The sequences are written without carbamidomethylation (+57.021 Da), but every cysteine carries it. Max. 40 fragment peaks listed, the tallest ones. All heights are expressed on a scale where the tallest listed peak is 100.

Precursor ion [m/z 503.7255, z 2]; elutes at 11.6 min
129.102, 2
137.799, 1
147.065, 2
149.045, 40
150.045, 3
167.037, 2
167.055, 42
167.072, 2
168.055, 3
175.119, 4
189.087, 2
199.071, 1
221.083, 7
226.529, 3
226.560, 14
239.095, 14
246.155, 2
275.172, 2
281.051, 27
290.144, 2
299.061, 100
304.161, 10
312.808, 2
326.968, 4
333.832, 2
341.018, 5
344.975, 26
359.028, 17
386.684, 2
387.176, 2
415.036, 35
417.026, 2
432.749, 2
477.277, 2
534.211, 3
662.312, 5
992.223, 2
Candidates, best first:
- DTQKDDER 0.90
Mods: none
Molecular formula: C38H63N13O19
Calculated mass: 1005.4363 Da
Precursor error: +0.1 ppm
Bond coverage: 4 of 7
Protein: Dihydroorotate dehydrogenase (quinone), mitochondrial (FOMPIDRAFT_1023363, S8EDI6)
Location: 29-36
Observed mass: 1005.436 Da
Order not fixed by the main ion series: D1-Q3
Marked peaks:
* 175.119 = y1
* 189.087 = a2
* 199.071 = b2-H2O
* 304.161 = y2
* 386.684 = y6-H2O++
* 387.176 = y6-NH3++
* 534.211 = y4
* 662.312 = y5

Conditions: organism=Fomitopsis pinicola. Protease: trypsin. The mass spectrometer used for acquisition was Orbitrap Exploris 480.